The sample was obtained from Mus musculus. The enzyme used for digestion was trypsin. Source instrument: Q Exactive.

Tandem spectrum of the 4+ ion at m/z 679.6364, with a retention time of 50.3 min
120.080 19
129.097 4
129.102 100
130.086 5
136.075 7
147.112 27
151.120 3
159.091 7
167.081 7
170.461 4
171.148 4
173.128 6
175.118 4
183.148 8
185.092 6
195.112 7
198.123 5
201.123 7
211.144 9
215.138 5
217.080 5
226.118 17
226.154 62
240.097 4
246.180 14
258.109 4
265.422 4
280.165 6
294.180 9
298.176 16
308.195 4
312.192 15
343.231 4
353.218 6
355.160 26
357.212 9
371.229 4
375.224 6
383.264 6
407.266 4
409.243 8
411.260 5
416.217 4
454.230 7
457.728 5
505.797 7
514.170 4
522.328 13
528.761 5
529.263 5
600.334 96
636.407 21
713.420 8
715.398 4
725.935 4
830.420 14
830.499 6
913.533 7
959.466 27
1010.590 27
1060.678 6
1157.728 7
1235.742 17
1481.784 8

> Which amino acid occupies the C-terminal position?
The residue is lysine (K).

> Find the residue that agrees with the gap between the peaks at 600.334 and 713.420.
The spacing comes out at 113.086. That corresponds to leucine or isoleucine (L/I), residue mass 113.084.

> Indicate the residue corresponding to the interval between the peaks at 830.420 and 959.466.
Gap 129.046: glutamate (E), residue mass 129.043.

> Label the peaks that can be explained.
129.102 y1-H2O | 130.086 y1-NH3 | 147.112 y1 | 246.180 y2 | 280.165 int(PSL-H2O) | 294.180 int(PLT-H2O) | 298.176 int(PSL) | 308.195 int(PPL) | 312.192 int(PLT) | 343.231 a3 | 353.218 b3-H2O | 355.160 int(PQE) | 357.212 y6 2+ | 371.229 b3 | 375.224 y3 | 409.243 int(PPLT) | 411.260 int(PSLI) | 454.230 int(PQEV) | 505.797 y9 2+ | 522.328 int(PPLTL) | 528.761 b9 2+ | 529.263 b9 2+ isotope | 600.334 y5 | 636.407 int(PKPSLI) | 713.420 y6 | 715.398 b6 | 830.420 b7 | 830.499 y15 2+ | 913.533 y8 | 959.466 b8 | 1010.590 y9 | 1235.742 y11

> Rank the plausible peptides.
KLEKSEDEPPLTLPKPSLIPQEVK (high, 99%)

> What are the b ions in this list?
b3, b6, b7, b8 and b9.

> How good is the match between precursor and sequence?
Using the theoretical m/z of 679.6349, one obtains an error of +2.2 ppm.